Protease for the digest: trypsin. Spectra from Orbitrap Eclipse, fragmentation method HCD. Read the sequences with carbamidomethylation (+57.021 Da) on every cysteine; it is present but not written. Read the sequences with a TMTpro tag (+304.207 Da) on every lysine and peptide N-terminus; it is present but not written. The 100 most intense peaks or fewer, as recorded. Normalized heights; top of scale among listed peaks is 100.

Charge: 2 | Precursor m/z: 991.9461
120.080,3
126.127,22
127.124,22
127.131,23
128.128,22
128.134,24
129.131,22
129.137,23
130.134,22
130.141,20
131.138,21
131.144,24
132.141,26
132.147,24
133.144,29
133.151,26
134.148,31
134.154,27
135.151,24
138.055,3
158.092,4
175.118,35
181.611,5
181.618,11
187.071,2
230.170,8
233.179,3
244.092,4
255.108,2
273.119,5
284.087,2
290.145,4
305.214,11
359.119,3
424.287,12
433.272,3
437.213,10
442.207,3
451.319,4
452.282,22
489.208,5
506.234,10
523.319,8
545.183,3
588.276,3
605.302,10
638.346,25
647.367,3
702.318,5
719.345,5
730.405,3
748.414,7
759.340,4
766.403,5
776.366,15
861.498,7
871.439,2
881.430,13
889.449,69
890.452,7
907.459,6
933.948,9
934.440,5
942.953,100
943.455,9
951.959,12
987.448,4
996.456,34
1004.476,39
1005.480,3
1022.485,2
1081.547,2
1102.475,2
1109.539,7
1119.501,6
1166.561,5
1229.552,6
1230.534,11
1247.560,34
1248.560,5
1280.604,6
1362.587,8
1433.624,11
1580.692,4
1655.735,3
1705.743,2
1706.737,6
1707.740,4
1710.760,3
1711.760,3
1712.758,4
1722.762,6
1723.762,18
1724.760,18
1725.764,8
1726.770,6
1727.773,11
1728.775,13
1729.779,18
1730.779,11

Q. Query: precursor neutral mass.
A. In daltons, 1981.878, from (m/z − 1.00728) × 2.

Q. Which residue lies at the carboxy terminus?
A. Arginine (R).

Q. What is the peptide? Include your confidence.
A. FADQDDIGNVS[+79.9663]FDR
Posterior probability: 99%
Other contenders: none close

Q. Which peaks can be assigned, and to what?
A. 175.118 (y1), 290.145 (y2), 437.213 (y3), 452.282 (b1), 523.319 (b2), 638.346 (b3), 766.403 (b4), 881.430 (b5), 996.456 (b6), 1109.539 (b7), 1166.561 (b8), 1280.604 (b9), 158.092 (y1-17), 273.119 (y2-17), 506.234 (y4-98), 605.302 (y5-98), 719.345 (y6-98), 776.366 (y7-98), 889.449 (y8-98), 1004.476 (y9-98), 1119.501 (y10-98), 1247.560 (y11-98), 1362.587 (y12-98), 1433.624 (y13-98), 424.287 (a1), 1081.547 (a7), 942.953 (precursor-98^2), 187.071 (int AD), 244.092 (int DQ), 359.119 (int DQD), 120.080 (F immonium), 305.214 (cleaved tag), 126.127 (reporter ion), 127.124 (reporter ion), 127.131 (reporter ion), 128.128 (reporter ion), 128.134 (reporter ion), 129.131 (reporter ion), 129.137 (reporter ion), 130.134 (reporter ion), 130.141 (reporter ion), 131.138 (reporter ion), 131.144 (reporter ion), 132.141 (reporter ion), 132.147 (reporter ion), 133.144 (reporter ion), 133.151 (reporter ion), 134.148 (reporter ion), 134.154 (reporter ion), 135.151 (reporter ion), 890.452 (y8-98 13C), 943.455 (precursor-98^2 13C), 1005.480 (y9-98 13C), 1248.560 (y11-98 13C)